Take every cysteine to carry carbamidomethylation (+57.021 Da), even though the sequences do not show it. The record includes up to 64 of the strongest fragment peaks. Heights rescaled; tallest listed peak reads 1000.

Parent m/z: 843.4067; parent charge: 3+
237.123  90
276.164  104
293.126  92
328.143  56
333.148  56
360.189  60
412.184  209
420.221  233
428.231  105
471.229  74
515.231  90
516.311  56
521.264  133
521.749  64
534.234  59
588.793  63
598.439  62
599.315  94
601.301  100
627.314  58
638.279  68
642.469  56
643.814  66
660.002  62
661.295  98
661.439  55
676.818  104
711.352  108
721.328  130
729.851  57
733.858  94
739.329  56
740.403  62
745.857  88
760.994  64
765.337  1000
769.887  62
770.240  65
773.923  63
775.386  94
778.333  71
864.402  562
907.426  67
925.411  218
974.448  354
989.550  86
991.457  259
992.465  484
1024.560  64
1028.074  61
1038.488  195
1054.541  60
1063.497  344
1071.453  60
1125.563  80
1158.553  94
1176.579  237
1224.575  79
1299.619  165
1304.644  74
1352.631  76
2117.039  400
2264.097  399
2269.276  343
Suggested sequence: TYFPETWIWQLAQVDETGSTR
Reliability: 99%
Modified residues: none; Monoisotopic mass: 2527.2020 Da; Cleavages seen: 15 of 20; Observed mass: 2527.198 Da; Order taken from the database: T1-Y2, P4-E5, D15-E16, G18-S19, T20-R21
Annotation:
  276.164 y2
  420.221 y4
  521.264 y5
  765.337 y7
  864.402 y8
  992.465 y9
  1063.497 y10
  1176.579 y11
  588.793 y11++
  1304.644 y12
  745.857 y13++
  2117.039 y18
  2264.097 y19
  412.184 b3
  638.279 b5
  739.329 b6
  925.411 b7
  1038.488 b8
  1224.575 b9
  1352.631 b10
  974.448 y9-H2O
  1158.553 y11-H2O
  643.814 y12-H2O++
  721.328 b6-H2O
  237.123 a2
  428.231 internal IWQ
  627.314 internal PETWI

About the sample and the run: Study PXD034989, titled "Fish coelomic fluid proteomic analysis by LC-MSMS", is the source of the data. Cleavage enzyme: trypsin. Instrument: timsTOF Pro.